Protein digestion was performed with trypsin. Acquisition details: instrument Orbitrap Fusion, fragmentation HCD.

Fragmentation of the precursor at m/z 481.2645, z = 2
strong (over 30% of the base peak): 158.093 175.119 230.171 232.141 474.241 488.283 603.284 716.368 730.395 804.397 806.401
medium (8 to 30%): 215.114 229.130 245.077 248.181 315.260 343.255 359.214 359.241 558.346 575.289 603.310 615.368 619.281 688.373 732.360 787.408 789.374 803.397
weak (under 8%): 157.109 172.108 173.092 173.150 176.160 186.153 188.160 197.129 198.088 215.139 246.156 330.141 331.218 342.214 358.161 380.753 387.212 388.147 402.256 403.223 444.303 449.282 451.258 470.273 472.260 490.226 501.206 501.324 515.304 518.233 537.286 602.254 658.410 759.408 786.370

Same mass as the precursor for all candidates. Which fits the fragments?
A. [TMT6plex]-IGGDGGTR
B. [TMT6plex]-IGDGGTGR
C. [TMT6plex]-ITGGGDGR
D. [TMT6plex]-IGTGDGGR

C fits best. For the b and y ions, the match counts are 4 for A, 7 for B, 10 for C and 8 for D.

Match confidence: 0.90
Assignments: y1-H2O 157.109; y1-NH3 158.093; y1 175.119; y2-NH3 215.114; whole tag 230.171; y2 232.141; a1 315.260; y3-NH3 330.141; b1 343.255; b2 444.303; prec-H2O(2+) 472.260; y6-NH3 501.206; b3 501.324; y6 518.233; b4 558.346; y7-NH3 602.254; b5 615.368; y7 619.281; b6 730.395